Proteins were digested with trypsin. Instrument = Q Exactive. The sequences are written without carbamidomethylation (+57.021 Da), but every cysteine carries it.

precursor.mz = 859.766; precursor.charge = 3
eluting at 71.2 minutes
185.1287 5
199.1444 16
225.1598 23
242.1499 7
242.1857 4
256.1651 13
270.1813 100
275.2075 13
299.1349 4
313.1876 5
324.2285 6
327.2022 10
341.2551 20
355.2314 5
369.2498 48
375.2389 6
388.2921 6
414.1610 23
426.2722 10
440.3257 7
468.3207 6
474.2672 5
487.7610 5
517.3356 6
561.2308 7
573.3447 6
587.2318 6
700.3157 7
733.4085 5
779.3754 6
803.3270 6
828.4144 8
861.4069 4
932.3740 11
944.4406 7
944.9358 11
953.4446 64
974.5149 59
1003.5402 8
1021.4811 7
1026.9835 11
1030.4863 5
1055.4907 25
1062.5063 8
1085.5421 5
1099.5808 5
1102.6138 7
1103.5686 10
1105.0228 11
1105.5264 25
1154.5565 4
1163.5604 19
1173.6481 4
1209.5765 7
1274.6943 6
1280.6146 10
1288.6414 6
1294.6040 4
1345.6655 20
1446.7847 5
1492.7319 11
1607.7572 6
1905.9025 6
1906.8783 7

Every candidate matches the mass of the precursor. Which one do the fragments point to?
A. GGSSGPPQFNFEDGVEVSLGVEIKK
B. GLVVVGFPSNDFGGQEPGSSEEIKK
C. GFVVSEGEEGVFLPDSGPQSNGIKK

B (GLVVVGFPSNDFGGQEPGSSEEIKK). b and y ions matched in the spectrum: 3 for A, 21 for B and 2 for C.

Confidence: 99%
Interpreted peaks:
270.1813,b3
953.4446,y18++
974.5149,y9
369.2498,b4
1055.4907,y20++
1105.5264,y21++ iso1
414.1610,PSND internal
341.2551,a4
1345.6655,y13
199.1444,VV internal
256.1651,VVG internal
275.2075,y2
1026.9835,y19++
1105.0228,y21++
1492.7319,y14
944.9358,y18-NH3++
1103.5686,y10
944.4406,y18-H2O++
561.2308,PSNDF internal
440.3257,a5
388.2921,y3
1288.6414,y12
1905.9025,y18
587.2318,PGSSEE internal
1607.7572,y15
517.3356,y4
468.3207,b5
733.4085,y6
355.2314,VVVG internal
487.7610,y9++
1154.5565,y22++
861.4069,y16++
299.1349,PSN internal
242.1857,a3